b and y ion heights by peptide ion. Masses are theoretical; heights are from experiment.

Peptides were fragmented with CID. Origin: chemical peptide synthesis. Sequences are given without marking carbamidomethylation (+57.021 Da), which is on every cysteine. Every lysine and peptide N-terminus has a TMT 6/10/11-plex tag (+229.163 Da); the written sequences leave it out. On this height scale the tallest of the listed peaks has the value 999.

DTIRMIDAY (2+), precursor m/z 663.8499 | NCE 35
345.197 40 b1+
358.219 50 b4++
423.739 20 b5++
446.245 20 b2+
480.281 30 b6++
537.794 999 b7++
559.329 40 b3+
573.313 150 b8++
881.455 10 y7+
982.503 40 y8+

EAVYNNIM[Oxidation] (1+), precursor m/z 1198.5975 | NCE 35
359.213 30 b1+
430.250 80 b2+
529.318 200 b3+
670.286 10 y5+
692.382 190 b4+
806.425 200 b5+
840.392 20 y7+
920.468 430 b6+
1033.552 999 b7+

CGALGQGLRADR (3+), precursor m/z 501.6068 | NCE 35
175.119 130 y1+
361.183 30 y3+
390.201 30 b1+
447.222 40 b2+
493.281 40 y9++
517.284 20 y4+
518.259 160 b3+
528.799 20 y10++
557.310 80 y11++
571.819 40 b9++
607.337 20 b10++
630.368 20 y5+
631.344 120 b4+
664.851 999 b11++
687.390 10 y6+
688.365 60 b5+
816.424 20 b6+
873.445 20 b7+